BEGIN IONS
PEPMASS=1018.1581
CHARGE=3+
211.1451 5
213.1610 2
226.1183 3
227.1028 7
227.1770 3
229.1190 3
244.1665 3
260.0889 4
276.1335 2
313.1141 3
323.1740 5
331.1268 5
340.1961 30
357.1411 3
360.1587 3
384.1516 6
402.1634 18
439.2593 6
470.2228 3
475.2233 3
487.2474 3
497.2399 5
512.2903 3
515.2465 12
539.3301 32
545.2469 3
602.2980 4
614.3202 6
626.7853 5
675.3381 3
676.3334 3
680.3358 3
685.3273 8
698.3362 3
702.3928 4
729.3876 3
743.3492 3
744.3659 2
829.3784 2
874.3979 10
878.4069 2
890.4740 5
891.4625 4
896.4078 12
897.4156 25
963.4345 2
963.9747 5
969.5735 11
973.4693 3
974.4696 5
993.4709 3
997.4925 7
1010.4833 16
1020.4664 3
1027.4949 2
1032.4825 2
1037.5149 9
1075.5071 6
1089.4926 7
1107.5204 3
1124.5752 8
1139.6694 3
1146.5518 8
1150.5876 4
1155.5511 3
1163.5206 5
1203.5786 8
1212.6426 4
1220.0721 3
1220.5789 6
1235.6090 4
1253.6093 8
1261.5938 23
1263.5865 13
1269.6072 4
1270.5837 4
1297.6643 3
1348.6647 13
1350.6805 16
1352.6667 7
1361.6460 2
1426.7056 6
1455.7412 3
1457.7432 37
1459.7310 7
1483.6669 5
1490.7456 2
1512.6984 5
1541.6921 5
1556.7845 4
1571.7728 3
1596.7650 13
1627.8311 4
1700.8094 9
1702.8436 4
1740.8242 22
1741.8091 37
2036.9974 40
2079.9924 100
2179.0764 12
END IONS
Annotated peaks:
y5	539.3301
y6 +Y	702.3928
y8 +ST	890.4740
y10 +SF	1124.5752
y11 +E	1253.6093
y12 +V	1352.6667
y13 +C[Carbamidomethyl]	1512.6984
y15 +PM	1740.8242
y18 +PGK[Carbamidomethyl]	2079.9924
y19 +V	2179.0764
y20^2+ +M	1155.5511
y21^2+ +E	1220.0721
y22^2+ +V	1269.6072
b3 +SGD	260.0889
b4 +A	331.1268
b5 +A	402.1634
b6 +I	515.2465
b7 +V	614.3202
b8 +E	743.3492
b9 +M	874.3979
b10 +V	973.4693
b16	1700.8094
y11-18	1235.6090
y20-18^2+	1146.5518
b4-18	313.1141
b5-18	384.1516
b6-18	497.2399
internal-PGK[Carbamidomethyl]	340.1961
internal-VEM	360.1587
y21^2+ isotope	1220.5789
Candidate peptides:
* SGDAAIVEMVPGK[Carbamidomethyl]PMC[Carbamidomethyl]VESFSTYPPLGR: fair

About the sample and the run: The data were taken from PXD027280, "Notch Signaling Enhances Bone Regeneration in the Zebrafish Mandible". This sample is of Danio rerio origin. Recorded for this sample: material: regenerating mandible tissue. Proteins were proteolysed with trypsin. Acquisition was done on Q Exactive HF. Charge deconvolution was applied to those fragments whose charge was readable.